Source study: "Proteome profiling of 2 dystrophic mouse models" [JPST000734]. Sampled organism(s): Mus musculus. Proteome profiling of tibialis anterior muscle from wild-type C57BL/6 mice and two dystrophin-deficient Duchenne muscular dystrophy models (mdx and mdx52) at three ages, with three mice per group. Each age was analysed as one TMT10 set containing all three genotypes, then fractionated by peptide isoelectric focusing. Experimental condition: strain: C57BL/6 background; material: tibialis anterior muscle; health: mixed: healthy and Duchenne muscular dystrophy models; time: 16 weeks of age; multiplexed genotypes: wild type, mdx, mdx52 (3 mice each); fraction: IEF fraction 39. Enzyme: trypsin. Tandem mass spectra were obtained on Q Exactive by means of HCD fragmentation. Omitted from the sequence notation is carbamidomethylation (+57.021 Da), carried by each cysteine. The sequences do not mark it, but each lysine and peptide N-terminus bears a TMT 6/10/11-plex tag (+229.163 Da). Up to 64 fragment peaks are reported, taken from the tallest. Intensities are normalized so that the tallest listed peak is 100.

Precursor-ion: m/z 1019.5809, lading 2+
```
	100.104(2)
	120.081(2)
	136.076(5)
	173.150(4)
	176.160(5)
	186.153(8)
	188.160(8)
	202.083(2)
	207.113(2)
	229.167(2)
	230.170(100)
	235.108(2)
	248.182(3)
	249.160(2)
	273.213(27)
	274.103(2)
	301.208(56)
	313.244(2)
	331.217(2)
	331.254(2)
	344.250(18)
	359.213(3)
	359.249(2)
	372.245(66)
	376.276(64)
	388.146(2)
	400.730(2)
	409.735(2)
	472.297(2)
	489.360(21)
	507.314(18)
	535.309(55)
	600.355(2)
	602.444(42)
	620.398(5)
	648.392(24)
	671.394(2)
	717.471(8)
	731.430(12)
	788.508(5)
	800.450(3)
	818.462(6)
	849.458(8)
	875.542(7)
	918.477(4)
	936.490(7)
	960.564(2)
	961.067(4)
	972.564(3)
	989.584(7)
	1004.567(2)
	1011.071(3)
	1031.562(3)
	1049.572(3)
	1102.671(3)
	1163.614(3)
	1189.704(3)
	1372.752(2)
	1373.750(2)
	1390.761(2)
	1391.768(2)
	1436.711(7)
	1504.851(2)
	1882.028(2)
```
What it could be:
1. AAYLQCLNSADLLK (0.99)
Modifications: only the fixed ones; Theoretical neutral mass: 2037.1334 Da; Precursor error: +6.8 ppm; Bonds covered: 12 of 13; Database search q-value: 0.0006; Taxon: Mus musculus
Peak assignments: {"230.170": "intact tag", "372.245": "b2", "376.276": "y1", "301.208": "b1", "535.309": "b3", "602.444": "y3", "273.213": "a1", "648.392": "b4", "489.360": "y2", "344.250": "a2", "507.314": "a3", "717.471": "y4", "936.490": "b6", "989.584": "y7", "875.542": "y6", "1436.711": "b11", "136.076": "Imm-Y", "620.398": "a4", "788.508": "y5", "918.477": "b6-H2O", "1049.572": "b7", "972.564": "y7-NH3", "1163.614": "b8", "1031.562": "b7-H2O", "1102.671": "y8", "1011.071": "precursor-NH3 2+", "359.249": "y1-NH3", "388.146": "int(NSAD)", "202.083": "int(NS)", "1373.750": "y10-H2O isotope", "1391.768": "y10 isotope", "207.113": "int(AY-CO)", "1390.761": "y10", "274.103": "int(SAD)", "235.108": "int(AY)", "1372.752": "y10-H2O"}